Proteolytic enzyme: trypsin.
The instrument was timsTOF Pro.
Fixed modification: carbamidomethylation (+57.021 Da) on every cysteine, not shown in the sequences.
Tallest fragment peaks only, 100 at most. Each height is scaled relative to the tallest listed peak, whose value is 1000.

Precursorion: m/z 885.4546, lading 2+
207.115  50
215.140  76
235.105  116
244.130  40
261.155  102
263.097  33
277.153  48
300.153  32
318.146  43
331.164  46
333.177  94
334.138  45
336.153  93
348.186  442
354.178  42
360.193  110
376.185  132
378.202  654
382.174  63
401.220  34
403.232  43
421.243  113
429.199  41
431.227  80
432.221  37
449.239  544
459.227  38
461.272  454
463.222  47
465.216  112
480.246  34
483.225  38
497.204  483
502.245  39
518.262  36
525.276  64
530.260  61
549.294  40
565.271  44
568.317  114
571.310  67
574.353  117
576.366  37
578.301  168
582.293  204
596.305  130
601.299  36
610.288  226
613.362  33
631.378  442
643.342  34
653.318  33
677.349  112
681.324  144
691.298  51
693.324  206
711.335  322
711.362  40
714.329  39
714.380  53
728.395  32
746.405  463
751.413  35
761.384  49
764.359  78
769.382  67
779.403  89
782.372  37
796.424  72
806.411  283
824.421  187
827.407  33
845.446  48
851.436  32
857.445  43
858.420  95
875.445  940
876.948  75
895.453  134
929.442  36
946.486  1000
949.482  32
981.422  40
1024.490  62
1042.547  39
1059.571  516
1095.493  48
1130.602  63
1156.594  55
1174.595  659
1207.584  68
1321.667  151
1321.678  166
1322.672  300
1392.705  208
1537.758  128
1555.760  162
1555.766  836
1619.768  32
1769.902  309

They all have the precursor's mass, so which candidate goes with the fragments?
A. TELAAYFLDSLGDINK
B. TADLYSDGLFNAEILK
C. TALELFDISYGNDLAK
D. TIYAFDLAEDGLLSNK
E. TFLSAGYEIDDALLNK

D = TIYAFDLAEDGLLSNK.

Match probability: 99%
Peak identities: b(2) (215.140), y(2)-NH3 (244.130), y(2) (261.155), internal IY (277.153), y(3)-NH3 (331.164), internal AFD (334.138), y(3) (348.186), b(3)-H2O (360.193), internal FDL (376.185), b(3) (378.202), internal YAF (382.174), a(4) (421.243), internal DLAE (429.199), b(4)-H2O (431.227), b(4) (449.239), y(4) (461.272), internal YAFD (497.204), a(5) (568.317), y(5) (574.353), b(5)-H2O (578.301), b(5) (596.305), y(6)-H2O (613.362), y(6) (631.378), b(6)-H2O (693.324), b(6) (711.335), y(7)-H2O (728.395), y(7) (746.405), y(14)-H2O(2+) (769.382), a(7) (796.424), b(7)-H2O (806.411), b(7) (824.421), y(8)-H2O (857.445), y(8)-NH3 (858.420), y(8) (875.445), precursor-NH3(2+) (876.948), b(8) (895.453), y(9) (946.486), b(9) (1024.490), y(10)-NH3 (1042.547), y(10) (1059.571), y(11)-H2O (1156.594), y(11) (1174.595), y(12) (1321.667), y(13) (1392.705), y(14)-H2O (1537.758), y(14) (1555.766), precursor (1769.902)